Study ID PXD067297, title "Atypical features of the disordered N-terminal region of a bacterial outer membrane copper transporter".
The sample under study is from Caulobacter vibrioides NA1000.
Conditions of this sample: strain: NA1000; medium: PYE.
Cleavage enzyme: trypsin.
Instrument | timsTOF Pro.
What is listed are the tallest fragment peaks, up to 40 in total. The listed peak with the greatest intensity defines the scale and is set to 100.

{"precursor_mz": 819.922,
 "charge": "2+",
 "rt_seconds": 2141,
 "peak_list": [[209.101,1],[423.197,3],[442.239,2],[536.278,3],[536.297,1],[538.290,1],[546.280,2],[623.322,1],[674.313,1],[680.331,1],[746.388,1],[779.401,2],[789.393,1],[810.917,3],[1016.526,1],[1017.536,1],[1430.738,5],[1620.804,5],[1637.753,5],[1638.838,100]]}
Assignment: HAVDLSGVNSINWAR (99%)
Formula: C71H111N23O22 | Monoisotopic mass: 1637.8274 Da | Explained intensity: 90% | Cleavages seen: 8 of 14 | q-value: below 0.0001 | Protein: Threonine synthase (CCNA_03510, A0A0H3CCG0) | Neutral mass: 1637.829 Da | Residues whose order the peaks leave open: H1-A2, V3-D4, S10-I11, N12-R15
Fragment matches: 209.101 = b2 | 423.197 = b4 | 536.278 = b5 | 538.290 = b11-H2O 2+ | 546.280 = y4 | 623.322 = b6 | 680.331 = b7 | 746.388 = y6 | 779.401 = b8 | 810.917 = prec-H2O 2+ | 1016.526 = y9 | 1017.536 = y9 M+1 | 1430.738 = y13 | 1638.838 = prec